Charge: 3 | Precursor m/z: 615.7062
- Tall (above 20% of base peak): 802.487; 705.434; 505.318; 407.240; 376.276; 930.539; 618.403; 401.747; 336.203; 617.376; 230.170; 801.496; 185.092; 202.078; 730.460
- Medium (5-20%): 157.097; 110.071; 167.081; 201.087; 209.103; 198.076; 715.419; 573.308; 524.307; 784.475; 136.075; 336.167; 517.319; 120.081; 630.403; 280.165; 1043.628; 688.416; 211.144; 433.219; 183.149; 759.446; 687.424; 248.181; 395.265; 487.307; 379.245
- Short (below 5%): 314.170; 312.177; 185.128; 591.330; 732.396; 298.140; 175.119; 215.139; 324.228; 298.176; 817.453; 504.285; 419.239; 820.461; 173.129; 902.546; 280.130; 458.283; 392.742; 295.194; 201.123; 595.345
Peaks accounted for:
immonium H: 110.07
int(PS-CO): 157.10
int(PS-H2O): 167.08
int(SL-CO): 173.13
int(LP-CO): 183.15
int(PS): 185.09
int(IA): 185.13
int(AE): 201.09
int(SL): 201.12
int(HA): 209.10
int(LP): 211.14
tag ion: 230.17
int(LPS-H2O): 280.17
int(LPS): 298.18
int(IAE): 314.17
y1: 376.28
y5-H2O 2+: 392.74
y5 2+: 401.75
y2-H2O: 487.31
y2: 505.32
b6: 617.38
y3: 618.40
y4-H2O: 687.42
y4: 705.43
b7: 730.46
y5-H2O: 784.48
b8: 801.50
y5: 802.49
a9: 902.55
b9: 930.54
b10: 1043.63
Proposed sequence: LVHAPVIAELPSLEK(+229.16), high
Modifications: a TMT 6/10/11-plex tag on K15; Molecular formula: C83[13C]4H146N19[15N]O23; Theoretical neutral mass: 1844.0974 Da; Share of listed intensity explained: 70%; Cleavages seen: 9 of 14; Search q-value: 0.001; Observed mass: 1844.097 Da; Residues whose order the peaks leave open: L1-V6

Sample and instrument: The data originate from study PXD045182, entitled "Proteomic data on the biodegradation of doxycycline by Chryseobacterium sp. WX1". The specimen is from Chryseobacterium sp. P567. Sample conditions: strain: WX1; material: cells; time: 24 h; medium: doxycycline degradation medium. Digest: trypsin. Fragmentation: HCD; instrument: Orbitrap Exploris 480.